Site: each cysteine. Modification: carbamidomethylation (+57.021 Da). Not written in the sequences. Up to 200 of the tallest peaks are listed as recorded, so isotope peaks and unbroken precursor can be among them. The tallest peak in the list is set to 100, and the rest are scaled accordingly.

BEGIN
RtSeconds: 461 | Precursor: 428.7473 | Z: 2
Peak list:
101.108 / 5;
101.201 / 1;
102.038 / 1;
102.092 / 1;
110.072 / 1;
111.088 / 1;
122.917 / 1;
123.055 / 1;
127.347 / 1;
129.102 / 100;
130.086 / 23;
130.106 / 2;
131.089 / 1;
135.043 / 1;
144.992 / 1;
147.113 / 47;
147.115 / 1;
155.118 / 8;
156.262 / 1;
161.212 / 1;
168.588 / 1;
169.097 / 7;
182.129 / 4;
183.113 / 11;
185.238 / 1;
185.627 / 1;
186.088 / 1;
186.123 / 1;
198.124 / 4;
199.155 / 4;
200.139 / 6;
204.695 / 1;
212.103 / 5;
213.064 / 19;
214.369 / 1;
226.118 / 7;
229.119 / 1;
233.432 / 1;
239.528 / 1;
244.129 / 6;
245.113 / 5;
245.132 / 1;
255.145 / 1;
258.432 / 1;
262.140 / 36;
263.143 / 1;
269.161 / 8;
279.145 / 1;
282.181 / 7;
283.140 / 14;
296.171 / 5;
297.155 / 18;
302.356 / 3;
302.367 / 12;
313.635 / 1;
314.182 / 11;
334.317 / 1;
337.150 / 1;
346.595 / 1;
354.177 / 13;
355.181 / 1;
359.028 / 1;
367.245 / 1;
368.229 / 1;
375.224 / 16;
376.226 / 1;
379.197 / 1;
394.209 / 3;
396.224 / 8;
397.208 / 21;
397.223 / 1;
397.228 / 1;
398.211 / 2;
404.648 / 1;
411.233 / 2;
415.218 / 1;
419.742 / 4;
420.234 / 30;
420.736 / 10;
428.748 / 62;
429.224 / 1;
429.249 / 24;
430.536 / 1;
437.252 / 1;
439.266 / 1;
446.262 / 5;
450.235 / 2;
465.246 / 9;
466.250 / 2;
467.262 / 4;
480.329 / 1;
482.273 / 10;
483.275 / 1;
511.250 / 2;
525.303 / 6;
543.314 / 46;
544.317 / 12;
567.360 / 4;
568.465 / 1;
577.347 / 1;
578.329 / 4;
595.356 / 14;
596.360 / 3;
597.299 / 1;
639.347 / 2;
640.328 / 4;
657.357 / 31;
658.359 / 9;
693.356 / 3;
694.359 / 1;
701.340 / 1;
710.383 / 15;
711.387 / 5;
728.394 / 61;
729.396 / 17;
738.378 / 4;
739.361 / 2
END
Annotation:
mz,ion
147.11,y1 +K
262.14,y2 +D
375.22,y3 +I
446.26,y4 +A
543.31,y5 +P
657.36,y6 +N
728.39,y7 +A
200.14,b2 +KA
314.18,b3 +N
411.23,b4 +P
482.27,b5 +A
595.36,b6 +I
710.38,b7 +D
129.10,y1-H2O
130.09,y1-NH3
244.13,y2-H2O
245.11,y2-NH3
525.30,y5-H2O
639.35,y6-H2O
640.33,y6-NH3
182.13,b2-H2O
183.11,b2-NH3
296.17,b3-H2O
297.16,b3-NH3
394.21,b4-NH3
465.25,b5-NH3
577.35,b6-H2O
578.33,b6-NH3
693.36,b7-NH3
101.11,a1
567.36,a6
419.74,precursor-H2O++
420.23,precursor-NH3++
428.75,precursor++
169.10,PA internal
186.09,AN internal
212.10,NP internal
229.12,ID internal
282.18,PAI internal
283.14,ANP internal
354.18,ANPA internal
396.22,NPAI internal
397.21,PAID internal
130.11,y1-H2O iso1
131.09,y1-NH3 iso1
245.13,y2-H2O iso1
263.14,y2 iso1
355.18,ANPA internal iso1
376.23,y3 iso1
397.22,NPAI internal iso1
397.23,NPAI internal iso1
398.21,PAID internal iso1
420.74,precursor-NH3++ iso1
429.25,precursor++ iso1
466.25,b5-NH3 iso1
483.28,b5 iso1
544.32,y5 iso1
596.36,b6 iso1
658.36,y6 iso1
694.36,b7-NH3 iso1
711.39,b7 iso1
729.40,y7 iso1
Suggested sequence: KANPAIDK
How sure: 0.99
Not ruled out: -
Mods: none; Precursor error: -1.6 ppm; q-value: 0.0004; Precursor neutral mass: 855.480 Da

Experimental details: Sample: Legionella pneumophila. The enzyme used for digestion was trypsin. Fragmentation: HCD; instrument: Q Exactive.